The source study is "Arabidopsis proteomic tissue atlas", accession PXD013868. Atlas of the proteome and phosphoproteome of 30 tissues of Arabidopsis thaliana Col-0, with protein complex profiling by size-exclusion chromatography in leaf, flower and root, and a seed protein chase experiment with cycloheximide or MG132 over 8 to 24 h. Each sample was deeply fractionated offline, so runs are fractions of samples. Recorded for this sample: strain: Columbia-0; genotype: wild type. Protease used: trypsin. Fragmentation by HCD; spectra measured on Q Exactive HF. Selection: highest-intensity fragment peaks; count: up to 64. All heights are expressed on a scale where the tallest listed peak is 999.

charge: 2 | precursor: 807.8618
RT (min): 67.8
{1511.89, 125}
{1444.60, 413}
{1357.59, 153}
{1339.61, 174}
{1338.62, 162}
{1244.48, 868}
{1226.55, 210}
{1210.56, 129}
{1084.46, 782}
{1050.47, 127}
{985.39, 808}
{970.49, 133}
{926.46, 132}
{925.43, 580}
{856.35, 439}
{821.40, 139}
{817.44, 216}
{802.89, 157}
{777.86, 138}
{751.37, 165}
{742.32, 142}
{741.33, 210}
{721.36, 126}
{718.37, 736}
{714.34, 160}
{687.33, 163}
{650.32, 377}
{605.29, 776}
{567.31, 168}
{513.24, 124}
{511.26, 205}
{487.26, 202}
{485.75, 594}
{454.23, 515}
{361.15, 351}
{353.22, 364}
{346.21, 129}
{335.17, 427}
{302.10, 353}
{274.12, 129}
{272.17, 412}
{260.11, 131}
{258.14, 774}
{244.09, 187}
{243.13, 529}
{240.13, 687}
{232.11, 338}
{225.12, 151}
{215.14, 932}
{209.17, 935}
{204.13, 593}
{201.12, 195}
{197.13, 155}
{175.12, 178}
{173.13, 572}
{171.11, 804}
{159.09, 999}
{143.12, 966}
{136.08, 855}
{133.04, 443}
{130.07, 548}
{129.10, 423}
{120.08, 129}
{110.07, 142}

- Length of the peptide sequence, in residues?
  A total of 14 residues.

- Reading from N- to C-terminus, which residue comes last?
  Lysine [K].

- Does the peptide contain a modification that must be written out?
  Yes. Present: carbamidomethylation on C5.

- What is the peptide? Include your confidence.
  AVSLC[Carbamidomethyl]VEDQDYMGK
Posterior probability: 99%

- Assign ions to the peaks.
  143.12 a2; 1244.48 y10; 136.08 Imm-Y; 985.39 y8; 171.11 b2; 1084.46 y9; 258.14 b3; 240.13 b3-H2O; 204.13 y2; 133.04 Imm-C(cam); 856.35 y7; 335.17 y3; 129.10 y1-H2O; 1444.60 y12; 353.22 b4-H2O; 361.15 internal-SLC[Carbamidomethyl]; 741.33 y6; 1357.59 y11; 513.24 b5-H2O

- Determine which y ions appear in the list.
  y2, y3, y6, y7, y8, y9, y10, y11 and y12.

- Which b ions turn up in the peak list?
  b2 and b3.